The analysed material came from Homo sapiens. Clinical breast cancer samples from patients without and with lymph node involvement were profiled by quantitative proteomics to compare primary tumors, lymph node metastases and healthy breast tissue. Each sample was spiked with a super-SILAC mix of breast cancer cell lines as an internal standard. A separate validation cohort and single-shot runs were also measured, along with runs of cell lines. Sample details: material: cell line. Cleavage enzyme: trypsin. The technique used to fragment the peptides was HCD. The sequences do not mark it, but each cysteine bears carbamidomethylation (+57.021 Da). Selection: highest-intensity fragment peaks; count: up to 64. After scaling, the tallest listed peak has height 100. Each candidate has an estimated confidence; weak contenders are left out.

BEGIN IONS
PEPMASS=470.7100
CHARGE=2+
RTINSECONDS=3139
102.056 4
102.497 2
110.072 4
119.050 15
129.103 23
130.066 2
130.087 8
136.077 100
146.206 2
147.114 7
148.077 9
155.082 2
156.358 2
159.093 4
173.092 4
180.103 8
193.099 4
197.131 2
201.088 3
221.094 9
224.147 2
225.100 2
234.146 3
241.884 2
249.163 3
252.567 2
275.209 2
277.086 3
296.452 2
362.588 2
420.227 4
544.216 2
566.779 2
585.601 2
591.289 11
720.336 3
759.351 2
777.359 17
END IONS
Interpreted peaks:
y1	147.114
y2	234.146
y3	420.227
y5	591.289
y6	720.336
y7	777.359
b2	221.094
y1-H2O	129.103
y1-NH3	130.087
y7-H2O	759.351
a2	193.099
immonium E	102.056
immonium Y	136.077
immonium W	159.093
Interpretation: YGEGNWSK
Match probability: 0.90
Source protein: Telomeric repeat-binding factor 1 (TERF1, P54274); Taxon: Homo sapiens; Precursor neutral mass: 939.405 Da